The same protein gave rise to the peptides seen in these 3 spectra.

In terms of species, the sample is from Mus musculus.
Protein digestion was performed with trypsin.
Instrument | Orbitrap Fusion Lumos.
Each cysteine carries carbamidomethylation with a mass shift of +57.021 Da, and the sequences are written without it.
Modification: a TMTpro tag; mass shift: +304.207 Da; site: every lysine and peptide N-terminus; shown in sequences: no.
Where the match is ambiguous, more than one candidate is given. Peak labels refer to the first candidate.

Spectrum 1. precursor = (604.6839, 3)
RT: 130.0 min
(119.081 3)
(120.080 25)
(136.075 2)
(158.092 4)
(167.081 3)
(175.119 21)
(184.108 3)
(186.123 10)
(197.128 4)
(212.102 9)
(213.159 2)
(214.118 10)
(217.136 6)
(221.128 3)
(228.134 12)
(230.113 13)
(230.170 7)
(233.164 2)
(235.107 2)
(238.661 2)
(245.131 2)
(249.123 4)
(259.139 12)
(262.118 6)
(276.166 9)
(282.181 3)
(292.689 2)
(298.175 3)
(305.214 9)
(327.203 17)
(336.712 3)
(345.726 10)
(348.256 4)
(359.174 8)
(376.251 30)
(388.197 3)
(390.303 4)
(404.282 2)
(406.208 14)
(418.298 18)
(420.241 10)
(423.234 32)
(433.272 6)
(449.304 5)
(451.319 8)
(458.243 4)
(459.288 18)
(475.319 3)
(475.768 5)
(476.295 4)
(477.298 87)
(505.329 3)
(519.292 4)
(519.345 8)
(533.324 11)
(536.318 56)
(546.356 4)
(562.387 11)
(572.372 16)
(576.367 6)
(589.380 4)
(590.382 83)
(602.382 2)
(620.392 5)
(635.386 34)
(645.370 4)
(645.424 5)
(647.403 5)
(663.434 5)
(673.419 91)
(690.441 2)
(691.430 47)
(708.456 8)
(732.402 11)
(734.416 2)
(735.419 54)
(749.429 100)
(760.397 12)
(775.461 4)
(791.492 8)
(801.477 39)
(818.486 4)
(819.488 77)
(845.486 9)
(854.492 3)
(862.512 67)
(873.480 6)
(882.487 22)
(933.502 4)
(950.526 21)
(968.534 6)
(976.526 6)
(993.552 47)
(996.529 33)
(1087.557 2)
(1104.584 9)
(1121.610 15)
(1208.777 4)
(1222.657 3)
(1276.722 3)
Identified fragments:
- 175.12: y1
- 276.17: y2
- 423.23: y3
- 536.32: y4
- 635.39: y5
- 749.43: y6
- 862.51: y7
- 993.55: y8
- 1121.61: y9
- 1222.66: y10
- 376.25: b1
- 477.30: b2
- 590.38: b3
- 691.43: b4
- 819.49: b5
- 950.53: b6
- 1276.72: b9
- 158.09: y1-NH3
- 259.14: y2-NH3
- 406.21: y3-NH3
- 519.29: y4-NH3
- 732.40: y6-NH3
- 845.49: y7-NH3
- 976.53: y8-NH3
- 1104.58: y9-NH3
- 459.29: b2-H2O
- 572.37: b3-H2O
- 673.42: b4-H2O
- 801.48: b5-H2O
- 933.50: b6-NH3
- 348.26: a1
- 449.30: a2
- 562.39: a3
- 663.43: a4
- 791.49: a5
- 186.12: NV-CO internal
- 212.10: TQ-H2O internal
- 213.16: VI internal
- 214.12: NV internal
- 217.14: ML-CO internal
- 221.13: FT-CO internal
- 228.13: LN internal
- 230.11: TQ internal
- 245.13: ML internal
- 249.12: FT internal
- 327.20: LNV internal
- 359.17: MLN internal
- 458.24: MLNV internal
- 120.08: imm(F)
- 305.21: cleaved tag
Best match: ATLTQMLNVIFTR (0.99)

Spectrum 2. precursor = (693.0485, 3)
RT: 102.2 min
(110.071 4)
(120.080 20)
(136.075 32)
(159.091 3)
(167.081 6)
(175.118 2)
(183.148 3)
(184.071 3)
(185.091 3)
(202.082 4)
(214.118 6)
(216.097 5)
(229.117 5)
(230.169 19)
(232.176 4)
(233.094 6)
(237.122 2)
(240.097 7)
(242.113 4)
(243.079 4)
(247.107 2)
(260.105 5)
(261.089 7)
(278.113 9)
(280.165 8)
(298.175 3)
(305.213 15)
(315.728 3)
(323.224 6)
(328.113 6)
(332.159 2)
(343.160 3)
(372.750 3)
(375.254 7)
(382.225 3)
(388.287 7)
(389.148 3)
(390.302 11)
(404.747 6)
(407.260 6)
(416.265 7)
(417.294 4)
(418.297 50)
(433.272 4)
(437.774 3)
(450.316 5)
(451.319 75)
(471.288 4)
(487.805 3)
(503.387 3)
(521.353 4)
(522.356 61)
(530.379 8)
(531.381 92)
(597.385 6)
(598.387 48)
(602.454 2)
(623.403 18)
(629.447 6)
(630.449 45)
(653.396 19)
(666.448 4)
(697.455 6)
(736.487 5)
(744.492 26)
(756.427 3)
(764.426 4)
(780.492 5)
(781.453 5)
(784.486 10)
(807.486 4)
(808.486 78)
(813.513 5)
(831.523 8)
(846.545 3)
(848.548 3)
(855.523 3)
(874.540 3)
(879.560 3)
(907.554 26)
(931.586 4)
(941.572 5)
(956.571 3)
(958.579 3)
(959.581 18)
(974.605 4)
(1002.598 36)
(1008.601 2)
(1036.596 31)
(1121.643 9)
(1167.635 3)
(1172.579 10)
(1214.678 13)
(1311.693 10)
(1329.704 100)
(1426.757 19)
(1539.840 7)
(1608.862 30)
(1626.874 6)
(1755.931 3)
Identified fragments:
- 451.32: y1
- 522.36: y2
- 653.40: y3
- 781.45: y4
- 418.30: b1
- 531.38: b2
- 808.49: b4
- 907.55: b5
- 1036.60: b6
- 1167.64: b7
- 764.43: y4-NH3
- 390.30: a1
- 503.39: a2
- 666.45: a3
- 780.49: a4
- 879.56: a5
- 1008.60: a6
- 343.16: NVE internal
- 389.15: MEQ internal
- 136.08: imm(Y)
- 305.21: cleaved tag
Best match: LLYNVEMEQMAK (0.99)
Further peaks fit a co-eluting peptide: ILVNSQYTASVFK/3 at m/z 693.41, with y2 598.39, b3 630.45, y3 697.46, b4 744.49, y4 784.49, b5 831.52, y5 855.52, y6 956.57, b6 959.58

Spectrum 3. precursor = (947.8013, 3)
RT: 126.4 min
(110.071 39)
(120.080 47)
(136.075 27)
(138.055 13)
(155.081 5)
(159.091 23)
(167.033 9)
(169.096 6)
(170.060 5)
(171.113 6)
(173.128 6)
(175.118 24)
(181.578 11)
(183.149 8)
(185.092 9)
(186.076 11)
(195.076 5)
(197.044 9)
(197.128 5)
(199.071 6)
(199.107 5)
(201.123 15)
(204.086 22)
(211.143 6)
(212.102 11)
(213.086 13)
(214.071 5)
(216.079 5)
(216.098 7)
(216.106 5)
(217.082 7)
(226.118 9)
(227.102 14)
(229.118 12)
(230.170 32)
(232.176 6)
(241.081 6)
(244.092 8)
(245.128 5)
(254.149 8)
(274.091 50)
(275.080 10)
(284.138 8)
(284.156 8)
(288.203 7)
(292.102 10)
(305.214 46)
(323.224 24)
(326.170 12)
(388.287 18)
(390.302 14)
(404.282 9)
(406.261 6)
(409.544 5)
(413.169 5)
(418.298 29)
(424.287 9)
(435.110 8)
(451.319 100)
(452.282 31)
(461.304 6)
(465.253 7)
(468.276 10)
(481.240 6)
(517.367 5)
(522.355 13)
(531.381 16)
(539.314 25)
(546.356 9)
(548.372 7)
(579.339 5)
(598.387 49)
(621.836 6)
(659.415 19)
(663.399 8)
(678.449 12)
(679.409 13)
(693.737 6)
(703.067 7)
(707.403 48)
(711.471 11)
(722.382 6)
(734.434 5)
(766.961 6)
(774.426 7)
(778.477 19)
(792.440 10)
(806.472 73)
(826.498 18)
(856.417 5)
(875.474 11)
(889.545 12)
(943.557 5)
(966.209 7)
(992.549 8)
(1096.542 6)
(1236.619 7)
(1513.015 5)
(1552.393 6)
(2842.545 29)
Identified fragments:
- 451.32: y1
- 598.39: y2
- 711.47: y3
- 826.50: y4
- 452.28: b1
- 539.31: b2
- 707.40: b4
- 806.47: b5
- 992.55: b6
- 1236.62: b8
- 424.29: a1
- 679.41: a4
- 778.48: a5
- 435.11: CNC internal
- 120.08: imm(F)
- 159.09: imm(W)
- 305.21: cleaved tag
Best match: FSPAVWDETCNCMLDIFK (0.99)

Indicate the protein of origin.
Brefeldin A-inhibited guanine nucleotide-exchange protein 2 (Arfgef2, A2A5R2).